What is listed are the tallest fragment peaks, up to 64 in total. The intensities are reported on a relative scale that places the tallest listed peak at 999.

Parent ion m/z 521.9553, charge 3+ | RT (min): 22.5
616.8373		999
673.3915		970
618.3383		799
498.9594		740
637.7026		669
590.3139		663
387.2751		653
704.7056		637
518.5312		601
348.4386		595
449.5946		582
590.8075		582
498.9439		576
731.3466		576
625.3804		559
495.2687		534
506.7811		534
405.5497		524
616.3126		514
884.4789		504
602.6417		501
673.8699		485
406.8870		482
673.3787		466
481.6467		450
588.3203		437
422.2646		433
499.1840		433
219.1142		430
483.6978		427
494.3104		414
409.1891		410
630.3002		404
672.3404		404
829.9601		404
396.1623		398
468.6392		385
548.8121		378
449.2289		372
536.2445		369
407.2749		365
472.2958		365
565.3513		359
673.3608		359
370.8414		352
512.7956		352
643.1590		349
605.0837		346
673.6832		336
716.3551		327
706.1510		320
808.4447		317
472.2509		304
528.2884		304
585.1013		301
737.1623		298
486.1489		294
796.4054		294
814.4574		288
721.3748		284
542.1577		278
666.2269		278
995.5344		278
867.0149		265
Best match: AFLGYKAGMTHIVR [99%]
PTMs: none
Share of listed intensity explained: 17%
Cleavages seen: 7 of 13
Protein match: Large ribosomal subunit protein uL3 (Rpl3, P27659)
Position in protein: 45-58
Protein's organism: Mus musculus
Observed mass: 1562.844 Da
Annotated peaks: 387.2751 is y3, 625.3804 is y5, 884.4789 is y8, 588.3203 is y10++, 616.8373 is y11++, 673.3787 is y12++, 219.1142 is b2, 808.4447 is b8, 796.4054 is y7-NH3, 995.5344 is y9-NH3

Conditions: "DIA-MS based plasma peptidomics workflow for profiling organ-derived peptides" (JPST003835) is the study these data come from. Sample origin: Mus musculus. Recorded for this sample: material: liver; extract: endogenous peptide extract. These are peptides measured without any protease digest. Analysis was carried out on timsTOF HT.